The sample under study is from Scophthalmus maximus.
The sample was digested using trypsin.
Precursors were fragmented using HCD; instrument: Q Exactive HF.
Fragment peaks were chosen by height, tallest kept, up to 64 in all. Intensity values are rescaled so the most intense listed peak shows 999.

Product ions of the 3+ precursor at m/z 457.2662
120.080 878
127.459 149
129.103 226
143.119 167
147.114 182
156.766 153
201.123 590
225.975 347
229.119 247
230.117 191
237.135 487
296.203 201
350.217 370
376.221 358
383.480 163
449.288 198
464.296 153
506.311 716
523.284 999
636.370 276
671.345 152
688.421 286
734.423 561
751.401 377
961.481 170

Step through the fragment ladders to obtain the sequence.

Neutral mass 1368.777 Da (precursor m/z 457.2662, 3+).

y series, reading in from the C-terminus, initial value water plus a proton (19.018):
y1 147.114: +128.096 = K
y3 376.221: +229.107 = a gap consistent with Q + T
y4 523.284: +147.063 = F
y5 636.370: +113.086 = L/I
y6 751.401: +115.031 = D
MH+ minus the last y ion: 618.38 = a stretch of undetermined residues

The b-ion series, read from the N-terminus, with a start of 1.007 (one proton):
b2 237.135: +236.128 = a gap consistent with H + V
b3 350.217: +113.082 = L/I
b4 449.288: +99.071 = V
b5 506.311: +57.023 = G
b7 734.423: +228.112 = a gap consistent with D + L/I, or E + V, or M + P

From b 506.311, y 751.401 and the neutral mass: 113.08 = L/I

These steps get as far as [236.128 Da]LVGLDLF[229.107 Da]K, leaving the gaps open. Each L may be isoleucine.

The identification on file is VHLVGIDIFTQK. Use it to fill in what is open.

VH weighs 236.127, for the gap of 236.128.
TQ weighs 229.106, for the gap of 229.107.
Its calculated mass is 1368.777 Da, and the precursor gives 1368.777.

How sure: secure, 99%
Fragment matches: 523.284 is y(4), 120.080 is imm F, 506.311 is b(5), 201.123 is internal-ID-CO, 734.423 is b(7), 237.135 is b(2), 751.401 is y(6), 350.217 is b(3), 376.221 is y(3), 636.370 is y(5), 229.119 is internal-ID, 129.103 is y(1)-H2O, 449.288 is b(4), 147.114 is y(1)